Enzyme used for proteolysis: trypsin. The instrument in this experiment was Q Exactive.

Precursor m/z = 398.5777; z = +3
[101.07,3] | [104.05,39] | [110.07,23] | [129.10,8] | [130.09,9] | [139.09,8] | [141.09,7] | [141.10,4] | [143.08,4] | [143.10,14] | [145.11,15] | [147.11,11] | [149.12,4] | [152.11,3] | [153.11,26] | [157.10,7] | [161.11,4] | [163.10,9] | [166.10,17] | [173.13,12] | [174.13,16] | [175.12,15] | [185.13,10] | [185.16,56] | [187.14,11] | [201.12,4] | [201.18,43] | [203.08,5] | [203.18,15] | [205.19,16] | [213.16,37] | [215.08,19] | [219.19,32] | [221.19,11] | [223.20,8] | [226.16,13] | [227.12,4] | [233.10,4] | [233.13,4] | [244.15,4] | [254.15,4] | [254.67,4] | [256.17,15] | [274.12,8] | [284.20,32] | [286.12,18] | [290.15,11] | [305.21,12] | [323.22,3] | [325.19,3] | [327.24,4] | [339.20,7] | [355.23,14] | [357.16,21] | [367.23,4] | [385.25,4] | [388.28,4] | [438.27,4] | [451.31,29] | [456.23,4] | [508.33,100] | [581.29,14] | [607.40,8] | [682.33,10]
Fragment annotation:
ion	m/z
y1	451.31
y1²⁺	226.16
y2	508.33
y2²⁺	254.67
y3	607.40
b2	213.16
b3	284.20
b4	355.23
a2	185.16
int IAA	256.17
int AAM	274.12
imm(M)	104.05
Peptide matches:
- VIAAMTVGK(+304.21) (high)
Mods: an iTRAQ 8-plex tag on K9 | Molecular formula: C46[13C]7H96N13[15N]O14S | Error: -3.6 ppm | Observed mass: 1192.711 Da | Residues the ladder does not order: V1-I2, M5-T6